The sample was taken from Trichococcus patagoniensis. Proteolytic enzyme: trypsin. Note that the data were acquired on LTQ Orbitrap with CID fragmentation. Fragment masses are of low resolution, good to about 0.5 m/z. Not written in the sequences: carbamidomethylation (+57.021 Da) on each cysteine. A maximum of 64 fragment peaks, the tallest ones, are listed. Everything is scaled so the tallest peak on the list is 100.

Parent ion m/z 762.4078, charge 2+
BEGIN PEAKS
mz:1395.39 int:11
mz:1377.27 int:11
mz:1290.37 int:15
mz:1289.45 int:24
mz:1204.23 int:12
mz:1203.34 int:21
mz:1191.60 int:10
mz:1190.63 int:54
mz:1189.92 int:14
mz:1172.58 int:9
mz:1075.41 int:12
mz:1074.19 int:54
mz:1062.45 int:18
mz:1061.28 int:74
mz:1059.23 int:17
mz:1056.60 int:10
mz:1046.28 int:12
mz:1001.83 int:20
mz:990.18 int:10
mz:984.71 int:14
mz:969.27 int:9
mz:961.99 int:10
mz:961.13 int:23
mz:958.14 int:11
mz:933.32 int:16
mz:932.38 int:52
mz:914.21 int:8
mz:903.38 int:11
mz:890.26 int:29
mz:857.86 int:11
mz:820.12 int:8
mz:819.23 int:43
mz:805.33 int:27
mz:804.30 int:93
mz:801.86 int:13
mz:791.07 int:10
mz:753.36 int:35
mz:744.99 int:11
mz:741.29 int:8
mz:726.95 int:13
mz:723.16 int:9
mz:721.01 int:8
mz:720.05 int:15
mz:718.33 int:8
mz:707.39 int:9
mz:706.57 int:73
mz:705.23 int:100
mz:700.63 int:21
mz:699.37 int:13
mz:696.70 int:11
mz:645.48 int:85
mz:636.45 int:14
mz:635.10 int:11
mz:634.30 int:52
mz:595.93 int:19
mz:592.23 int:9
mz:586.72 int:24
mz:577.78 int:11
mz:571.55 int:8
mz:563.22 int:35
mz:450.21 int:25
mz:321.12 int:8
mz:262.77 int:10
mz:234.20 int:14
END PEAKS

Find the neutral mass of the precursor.
In daltons, 1522.801, from (m/z − 1.00728) × 2.

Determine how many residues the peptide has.
Residue count: 14.

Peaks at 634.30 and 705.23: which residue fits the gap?
The difference is 70.93, which corresponds to alanine (A), residue mass 71.04.

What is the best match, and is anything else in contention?
AYVEEKVAAIESSK
Probability correct: 0.99

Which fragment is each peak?
705.23 y7, 804.30 y8, 645.48 y12 2+, 1061.28 y10, 1190.63 y11, 1074.19 b10, 634.30 y6, 932.38 y9, 819.23 b7, 563.22 y5, 753.36 p-H2O 2+, 890.26 b8, 805.33 y8 M+1, 450.21 y4, 1289.45 y12, 961.13 b9, 1203.34 b11, 595.93 y11 2+, 1062.45 y10 M+1, 933.32 y9 M+1, 720.05 b6, 234.20 y2, 726.95 y13 2+, 1204.23 b11 M+1, 635.10 y6 M+1, 1191.60 y11 M+1, 961.99 b9 M+1, 592.23 b5, 721.01 b6 M+1, 820.12 b7 M+1, 321.12 y3

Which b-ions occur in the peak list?
b5, b6, b7, b8, b9, b10 and b11.

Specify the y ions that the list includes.
y2, y3, y4, y5, y6, y7, y8, y9, y10, y11, y12 and y13.

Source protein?
CarD family transcriptional regulator (C8U37_11287, A0A2T5IJ16), residues 157 to 170.

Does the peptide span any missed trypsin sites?
1 altogether: after K6.